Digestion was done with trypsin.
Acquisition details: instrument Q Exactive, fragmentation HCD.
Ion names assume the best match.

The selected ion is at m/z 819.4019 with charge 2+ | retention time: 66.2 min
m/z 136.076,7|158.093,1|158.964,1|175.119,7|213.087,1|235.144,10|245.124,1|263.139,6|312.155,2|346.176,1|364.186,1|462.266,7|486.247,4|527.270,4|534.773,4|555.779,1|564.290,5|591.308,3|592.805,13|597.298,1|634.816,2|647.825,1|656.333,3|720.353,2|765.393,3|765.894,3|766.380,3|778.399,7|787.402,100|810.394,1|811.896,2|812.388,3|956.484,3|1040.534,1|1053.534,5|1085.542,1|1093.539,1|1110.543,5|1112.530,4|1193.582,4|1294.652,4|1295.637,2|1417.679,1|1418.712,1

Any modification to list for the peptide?
Yes. Modification list: oxidation on M4.

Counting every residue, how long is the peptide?
It has 14 residues.

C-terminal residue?
R (arginine).

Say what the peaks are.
{"p-64^2": 787.402, "a2": 235.144, "y1": 175.119, "y4": 462.266, "immonium Y": 136.076, "b2": 263.139, "y10^2": 564.290, "y10-17": 1110.543, "y9-17": 1053.534, "y9-17^2": 527.270, "b10-64": 1112.530, "y5": 591.308, "y8-17": 956.484, "y6": 720.353, "y1-17": 158.093, "p-18^2": 810.394, "y10-17^2": 555.779, "b3-18": 346.176, "b3": 364.186}

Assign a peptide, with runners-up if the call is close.
  VYTM[Oxidation]GPPREELSSR - firm